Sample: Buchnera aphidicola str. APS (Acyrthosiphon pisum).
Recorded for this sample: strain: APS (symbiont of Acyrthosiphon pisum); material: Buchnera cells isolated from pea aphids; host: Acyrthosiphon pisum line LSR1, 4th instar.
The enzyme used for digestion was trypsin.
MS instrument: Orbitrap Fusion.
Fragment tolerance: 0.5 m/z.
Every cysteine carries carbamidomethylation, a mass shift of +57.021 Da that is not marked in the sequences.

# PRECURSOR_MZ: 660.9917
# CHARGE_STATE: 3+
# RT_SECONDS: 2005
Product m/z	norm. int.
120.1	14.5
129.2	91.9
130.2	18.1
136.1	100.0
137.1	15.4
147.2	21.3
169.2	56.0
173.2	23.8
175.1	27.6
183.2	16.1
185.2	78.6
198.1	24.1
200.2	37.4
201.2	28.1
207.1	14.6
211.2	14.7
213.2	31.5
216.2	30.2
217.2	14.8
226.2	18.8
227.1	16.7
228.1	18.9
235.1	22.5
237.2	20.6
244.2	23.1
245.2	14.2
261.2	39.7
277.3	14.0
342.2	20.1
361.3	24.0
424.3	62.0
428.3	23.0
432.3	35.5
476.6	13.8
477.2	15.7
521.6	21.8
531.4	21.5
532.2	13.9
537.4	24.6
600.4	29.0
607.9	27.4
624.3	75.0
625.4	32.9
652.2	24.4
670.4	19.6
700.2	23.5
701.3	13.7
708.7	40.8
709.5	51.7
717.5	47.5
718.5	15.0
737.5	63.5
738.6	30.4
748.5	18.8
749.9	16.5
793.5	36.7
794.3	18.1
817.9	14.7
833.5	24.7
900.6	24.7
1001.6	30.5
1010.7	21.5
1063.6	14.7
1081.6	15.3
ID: LSKPEDYM(ox)TYISIYNK - 0.99
Modified residues: oxidation on M8 | Elemental formula: C90H137N19O29S | Calculated monoisotopic mass: 1979.9550 Da | Error: -0.9 ppm | Share of listed intensity explained: 40% | Order taken from the database: L1-D6
What each peak is:
  147.2 y1
  261.2 y2
  424.3 y3
  537.4 y4
  624.3 y5
  737.5 y6
  900.6 y7
  1001.6 y8
  670.4 b6
  833.5 b7
  1081.6 b9
  129.2 y1-H2O
  244.2 y2-NH3
  183.2 b2-H2O
  1063.6 b9-H2O
  173.2 a2
  136.1 immonium Y
  625.4 y5 isotope
  738.6 y6 isotope